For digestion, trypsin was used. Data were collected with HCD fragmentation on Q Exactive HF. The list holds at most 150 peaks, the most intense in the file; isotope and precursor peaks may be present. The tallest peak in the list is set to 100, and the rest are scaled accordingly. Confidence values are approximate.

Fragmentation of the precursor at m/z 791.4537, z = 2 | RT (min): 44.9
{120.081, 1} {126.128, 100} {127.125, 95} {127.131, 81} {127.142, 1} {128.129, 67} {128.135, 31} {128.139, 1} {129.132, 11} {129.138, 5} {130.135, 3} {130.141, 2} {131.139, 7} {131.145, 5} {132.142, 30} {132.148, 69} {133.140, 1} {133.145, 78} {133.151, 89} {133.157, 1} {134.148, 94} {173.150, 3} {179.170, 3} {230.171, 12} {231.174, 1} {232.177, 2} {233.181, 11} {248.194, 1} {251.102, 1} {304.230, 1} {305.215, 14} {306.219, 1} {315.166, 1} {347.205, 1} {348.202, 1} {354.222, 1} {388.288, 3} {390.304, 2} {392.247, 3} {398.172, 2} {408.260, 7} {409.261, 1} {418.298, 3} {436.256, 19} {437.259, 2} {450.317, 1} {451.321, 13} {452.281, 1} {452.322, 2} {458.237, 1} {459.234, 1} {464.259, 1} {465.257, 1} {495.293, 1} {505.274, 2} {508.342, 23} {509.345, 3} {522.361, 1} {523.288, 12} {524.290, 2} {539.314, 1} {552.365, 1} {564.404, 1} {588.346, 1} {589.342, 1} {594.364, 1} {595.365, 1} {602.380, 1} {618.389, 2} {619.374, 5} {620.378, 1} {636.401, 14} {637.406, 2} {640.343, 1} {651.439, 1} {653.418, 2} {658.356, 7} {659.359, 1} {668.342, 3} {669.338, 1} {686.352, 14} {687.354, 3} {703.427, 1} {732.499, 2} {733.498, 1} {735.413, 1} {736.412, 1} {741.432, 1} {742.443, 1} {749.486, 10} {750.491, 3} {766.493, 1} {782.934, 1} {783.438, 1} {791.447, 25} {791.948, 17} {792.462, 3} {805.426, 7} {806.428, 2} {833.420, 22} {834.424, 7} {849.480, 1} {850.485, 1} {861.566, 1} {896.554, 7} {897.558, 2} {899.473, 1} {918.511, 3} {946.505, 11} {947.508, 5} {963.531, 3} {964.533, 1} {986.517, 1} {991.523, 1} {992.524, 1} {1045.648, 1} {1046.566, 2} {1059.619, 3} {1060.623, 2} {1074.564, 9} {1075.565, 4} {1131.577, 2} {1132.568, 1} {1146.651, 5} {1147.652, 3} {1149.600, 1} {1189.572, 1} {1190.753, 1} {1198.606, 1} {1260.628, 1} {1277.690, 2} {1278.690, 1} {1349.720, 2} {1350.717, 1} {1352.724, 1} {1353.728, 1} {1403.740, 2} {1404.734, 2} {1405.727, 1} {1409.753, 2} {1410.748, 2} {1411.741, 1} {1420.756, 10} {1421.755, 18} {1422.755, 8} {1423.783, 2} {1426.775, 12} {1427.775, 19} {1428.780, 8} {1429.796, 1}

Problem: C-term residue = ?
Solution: K (lysine).

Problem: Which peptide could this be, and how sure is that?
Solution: (tmtpro)-MSYFLQGK(tmtpro) [0.99]

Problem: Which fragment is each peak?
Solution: reporter 126.128, reporter 127.125, reporter 134.148, reporter 133.151, reporter 127.131, reporter 133.145, reporter 132.148, reporter 128.129, reporter 128.135, reporter 132.142, y2 508.342, b4 833.420, b1 436.256, whole tag 305.215, y3 636.401, b3 686.352, y1 451.321, b2 523.288, b5 946.505, reporter 129.132, y4 749.486, b6 1074.564, a1 408.260, y5 896.554, reporter 131.139, a3 658.356, a4 805.426, b4 isotope 834.424, b5 isotope 947.508, reporter 131.145, y3-NH3 619.374, y7 1146.651, reporter 129.138, b6 isotope 1075.565, reporter 130.135, b3-H2O 668.342, y2 isotope 509.345, y7 isotope 1147.652, y6 1059.619, b3 isotope 687.354, y4 isotope 750.491, a5 918.511, reporter 130.141, y3 isotope 637.406, y5 isotope 897.558, int(SYF) 398.172, y1 isotope 452.322, b1 isotope 437.259, y3-H2O 618.389, b7 1131.577, a4 isotope 806.428, b2-H2O 505.274, y6 isotope 1060.623, a6 1046.566, b2 isotope 524.290, a2 495.293, Imm-F 120.081, a3 isotope 659.359, prec-NH3 2+ 782.934, reporter 133.157, y3-NH3 isotope 620.378, whole tag isotope 306.219, reporter 133.140, int(SY) 251.102, reporter 128.139, prec-NH3 2+ isotope 783.438, a1 isotope 409.261

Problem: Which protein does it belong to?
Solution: Coatomer subunit beta' (COPB2, P35606), residues 730 to 737.

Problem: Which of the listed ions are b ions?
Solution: b1, b2, b3, b4, b5, b6 and b7.

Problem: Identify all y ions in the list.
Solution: y1, y2, y3, y4, y5, y6 and y7.

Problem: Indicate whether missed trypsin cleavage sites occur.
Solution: Missed cleavages: none.